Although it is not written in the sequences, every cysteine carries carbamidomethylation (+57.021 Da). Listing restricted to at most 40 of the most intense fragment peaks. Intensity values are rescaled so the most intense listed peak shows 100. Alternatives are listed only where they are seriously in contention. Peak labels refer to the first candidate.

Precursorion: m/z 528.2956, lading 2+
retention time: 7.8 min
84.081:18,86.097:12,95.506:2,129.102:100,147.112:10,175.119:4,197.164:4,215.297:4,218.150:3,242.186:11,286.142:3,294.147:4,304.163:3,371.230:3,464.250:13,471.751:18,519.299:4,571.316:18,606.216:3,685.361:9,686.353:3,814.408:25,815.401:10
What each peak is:
m/z 147.11: y1 +K
m/z 218.15: y2 +A
m/z 571.32: y6
m/z 685.36: y7 +N
m/z 814.41: y8 +E
m/z 471.75: y9^2 +K
m/z 242.19: b2 +LK
m/z 371.23: b3 +E
m/z 129.10: y1-H2O
m/z 84.08: K-NH3 immonium
m/z 86.10: L/I immonium
ID: LKENPGQAAK
Probability correct: 0.99
PTMs: none; Chemical formula: C45H78N14O15; Calculated mass: 1054.5771 Da; Intensity explained: 80%; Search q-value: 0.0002; Protein: ATPase V1 complex subunit H C-terminal domain-containing protein (100121857, A0A7M7HED7); Position in protein: 74-83; Taxon: Nasonia vitripennis

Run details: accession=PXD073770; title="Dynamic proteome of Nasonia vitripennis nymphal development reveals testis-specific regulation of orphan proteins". This sample is of Nasonia vitripennis origin. Digestion of the proteins employed trypsin. Data were collected on Q Exactive HF.